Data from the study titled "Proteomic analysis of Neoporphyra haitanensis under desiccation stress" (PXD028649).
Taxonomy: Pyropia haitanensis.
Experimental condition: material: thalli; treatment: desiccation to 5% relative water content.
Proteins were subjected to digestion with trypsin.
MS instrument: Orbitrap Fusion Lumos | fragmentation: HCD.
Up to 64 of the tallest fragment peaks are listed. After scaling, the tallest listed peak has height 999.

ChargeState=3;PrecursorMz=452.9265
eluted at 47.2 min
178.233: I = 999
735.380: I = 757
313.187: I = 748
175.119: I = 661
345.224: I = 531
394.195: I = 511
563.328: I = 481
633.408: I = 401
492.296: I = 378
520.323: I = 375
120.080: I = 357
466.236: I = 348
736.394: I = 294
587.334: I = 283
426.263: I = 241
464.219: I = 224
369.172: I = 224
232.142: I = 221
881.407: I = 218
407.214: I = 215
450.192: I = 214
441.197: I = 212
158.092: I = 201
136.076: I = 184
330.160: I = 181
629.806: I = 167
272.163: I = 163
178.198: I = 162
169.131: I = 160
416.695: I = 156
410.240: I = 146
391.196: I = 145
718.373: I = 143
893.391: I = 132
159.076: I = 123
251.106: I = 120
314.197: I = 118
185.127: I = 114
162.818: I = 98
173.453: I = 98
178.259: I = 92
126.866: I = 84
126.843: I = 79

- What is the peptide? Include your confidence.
  IAQIPVGDAFLGR
Estimated confidence: 99%

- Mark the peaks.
  735.380 y7
313.187 b3
175.119 y1
345.224 y3
563.328 y5
492.296 y4
120.080 Imm-F
426.263 b4
232.142 y2
158.092 y1-NH3
410.240 internal-AQIP
185.127 b2